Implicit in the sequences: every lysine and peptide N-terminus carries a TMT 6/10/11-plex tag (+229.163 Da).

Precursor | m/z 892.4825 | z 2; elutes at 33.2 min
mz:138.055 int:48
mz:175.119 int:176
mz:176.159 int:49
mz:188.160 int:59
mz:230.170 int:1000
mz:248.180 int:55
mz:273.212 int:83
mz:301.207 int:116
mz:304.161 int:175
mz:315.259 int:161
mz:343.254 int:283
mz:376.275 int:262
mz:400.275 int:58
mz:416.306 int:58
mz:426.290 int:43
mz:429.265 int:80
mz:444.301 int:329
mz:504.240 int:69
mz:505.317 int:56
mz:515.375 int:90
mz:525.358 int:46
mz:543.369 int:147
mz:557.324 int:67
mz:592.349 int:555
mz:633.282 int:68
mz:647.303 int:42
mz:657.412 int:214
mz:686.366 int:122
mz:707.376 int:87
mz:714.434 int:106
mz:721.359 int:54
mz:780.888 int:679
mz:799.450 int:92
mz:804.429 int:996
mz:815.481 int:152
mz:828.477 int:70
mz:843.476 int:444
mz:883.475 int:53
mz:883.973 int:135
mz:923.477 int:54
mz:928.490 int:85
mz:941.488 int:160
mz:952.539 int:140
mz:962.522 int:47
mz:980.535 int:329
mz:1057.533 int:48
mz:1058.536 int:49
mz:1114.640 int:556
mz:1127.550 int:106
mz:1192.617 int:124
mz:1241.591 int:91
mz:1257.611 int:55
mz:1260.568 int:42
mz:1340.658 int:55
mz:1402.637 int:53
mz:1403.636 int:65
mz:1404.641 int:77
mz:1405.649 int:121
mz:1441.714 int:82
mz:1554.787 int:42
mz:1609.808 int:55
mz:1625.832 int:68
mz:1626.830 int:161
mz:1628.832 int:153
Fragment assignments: 376.275 y1 +K | 505.317 y2 +E | 592.349 y3 +S | 707.376 y4 +D | 804.429 y5 +P | 941.488 y6 +H | 1127.550 y8 +GE | 1241.591 y9 +N | 1340.658 y10 +V | 1441.714 y11 +T | 721.359 y11²⁺ | 343.254 b1 +L | 444.301 b2 +T | 543.369 b3 +V | 657.412 b4 +N | 714.434 b5 +G | 843.476 b6 +E | 980.535 b7 +H | 1192.617 b9 +PD | 923.477 y6-H2O | 426.290 b2-H2O | 525.358 b3-H2O | 962.522 b7-H2O | 315.259 a1 | 416.306 a2 | 515.375 a3 | 815.481 a6 | 952.539 a7 | 883.475 precursor-H2O²⁺ | 883.973 precursor-NH3²⁺ | 230.170 tag ion
Putative peptide: LTVNGEHPDSEK - confident
Precursor error: -0.7 ppm | Explained intensity: 63% | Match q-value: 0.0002

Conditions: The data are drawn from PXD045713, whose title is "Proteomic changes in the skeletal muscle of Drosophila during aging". The material is from Drosophila melanogaster. Conditions of this sample: run type: fraction series; strain: w1118; material: thorax (skeletal muscle), male; mixed conditions: age 1 week and 8 weeks; fraction: 12. Proteins were cut into peptides with trypsin. Fragmentation by HCD; spectra measured on Orbitrap Fusion.